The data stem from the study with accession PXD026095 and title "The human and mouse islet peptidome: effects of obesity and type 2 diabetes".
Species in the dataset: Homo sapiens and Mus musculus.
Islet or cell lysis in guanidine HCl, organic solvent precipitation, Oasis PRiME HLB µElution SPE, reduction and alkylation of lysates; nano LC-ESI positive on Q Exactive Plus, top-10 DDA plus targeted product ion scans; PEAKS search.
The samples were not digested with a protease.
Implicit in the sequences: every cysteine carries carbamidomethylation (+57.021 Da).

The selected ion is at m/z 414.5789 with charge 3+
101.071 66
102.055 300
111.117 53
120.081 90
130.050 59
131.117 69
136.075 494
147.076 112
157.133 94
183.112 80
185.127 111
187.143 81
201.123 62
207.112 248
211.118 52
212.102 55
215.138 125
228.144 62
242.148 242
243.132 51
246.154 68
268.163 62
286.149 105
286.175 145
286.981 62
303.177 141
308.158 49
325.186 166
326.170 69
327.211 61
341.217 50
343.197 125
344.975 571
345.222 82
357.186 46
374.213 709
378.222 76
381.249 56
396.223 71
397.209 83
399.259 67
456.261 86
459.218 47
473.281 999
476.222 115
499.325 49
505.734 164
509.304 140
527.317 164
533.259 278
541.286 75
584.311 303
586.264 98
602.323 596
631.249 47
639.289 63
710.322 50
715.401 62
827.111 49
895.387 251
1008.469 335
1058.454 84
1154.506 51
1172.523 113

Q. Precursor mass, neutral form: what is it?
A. The value is 1240.715 Da, the product of (m/z − 1.00728) and 3.

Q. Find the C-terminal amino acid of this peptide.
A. Q, glutamine.

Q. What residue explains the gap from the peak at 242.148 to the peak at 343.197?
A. A difference of 101.049 is observed; it matches threonine (T), residue mass 101.048.

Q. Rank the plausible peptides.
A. LQTLALEVARQ
Probability correct: 90%

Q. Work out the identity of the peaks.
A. [(101.07, "imm. Q"), (102.06, "imm. E"), (130.05, "y1-NH3"), (147.08, "y1"), (157.13, "int. LA-CO"), (185.13, "int. LA"), (187.14, "int. TL-CO"), (215.14, "int. TL"), (228.14, "int. AR"), (242.15, "b2"), (243.13, "int. LE"), (268.16, "int. TLA-H2O"), (286.15, "y2-NH3"), (286.18, "int. TLA"), (303.18, "y2"), (325.19, "b3-H2O"), (326.17, "b3-NH3"), (327.21, "int. VAR"), (343.20, "b3"), (357.19, "y3-NH3"), (374.21, "y3"), (399.26, "int. TLAL"), (473.28, "y4"), (499.33, "a5"), (509.30, "b5-H2O"), (527.32, "b5"), (584.31, "y5-H2O"), (602.32, "y5"), (715.40, "y6")]

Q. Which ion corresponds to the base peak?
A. Peak m/z 473.281 -> y4: the last 4 residues (VARQ), charge 1+.

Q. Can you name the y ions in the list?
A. y1, y2, y3, y4, y5 and y6.

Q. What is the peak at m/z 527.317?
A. The ion b5 gives the peak at m/z 527.317; it corresponds to the first 5 residues (LQTLA), charge 1+.

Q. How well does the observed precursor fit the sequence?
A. Calculated m/z 414.5786 implies an error of +0.8 ppm.